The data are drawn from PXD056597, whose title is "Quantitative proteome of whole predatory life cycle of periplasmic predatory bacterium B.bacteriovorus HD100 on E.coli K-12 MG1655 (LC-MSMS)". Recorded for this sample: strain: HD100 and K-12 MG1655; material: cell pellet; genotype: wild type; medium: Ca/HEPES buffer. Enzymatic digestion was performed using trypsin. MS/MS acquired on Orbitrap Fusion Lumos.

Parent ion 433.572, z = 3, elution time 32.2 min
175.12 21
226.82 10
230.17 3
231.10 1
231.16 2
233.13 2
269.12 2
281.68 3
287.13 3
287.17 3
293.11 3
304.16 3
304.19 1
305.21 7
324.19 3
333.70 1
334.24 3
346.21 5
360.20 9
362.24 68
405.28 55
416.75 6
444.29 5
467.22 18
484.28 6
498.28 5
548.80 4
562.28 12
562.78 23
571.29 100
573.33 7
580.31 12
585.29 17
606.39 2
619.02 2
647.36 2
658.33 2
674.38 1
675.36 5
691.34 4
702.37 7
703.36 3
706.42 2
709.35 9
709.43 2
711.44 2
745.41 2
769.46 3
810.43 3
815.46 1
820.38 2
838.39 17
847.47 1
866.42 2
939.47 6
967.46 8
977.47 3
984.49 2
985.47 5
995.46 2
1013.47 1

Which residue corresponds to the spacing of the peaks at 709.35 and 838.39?
The separation is 129.04, consistent with glutamate (E) at residue mass 129.04.

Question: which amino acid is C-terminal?
Arginine, written R.

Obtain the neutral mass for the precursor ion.
Applying (m/z − 1.00728) × 3 yields 1297.694 Da.

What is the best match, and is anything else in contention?
(tmtpro)-REEEYLR 90%

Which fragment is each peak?
- 175.12: y(1)
- 838.39: y(6)
- 580.31: y(4)
- 709.35: y(5)
- 360.20: b(3) 2+
- 573.33: b(2)-NH3
- 305.21: cleaved tag
- 702.37: b(3)-NH3
- 691.34: y(5)-H2O
- 287.17: b(2)-NH3 2+
- 820.38: y(6)-H2O
- 231.16: b(1) 2+

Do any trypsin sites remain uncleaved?
Yes; the enzyme missed 1, after R1.

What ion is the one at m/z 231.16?
Identity of m/z 231.16: b(1) 2+ - the first residue (R), charge 2+.

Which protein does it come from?
histidine kinase (AZI86_08370, A0A150WRA6), residues 931 to 937.

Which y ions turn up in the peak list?
y1, y4, y5 and y6.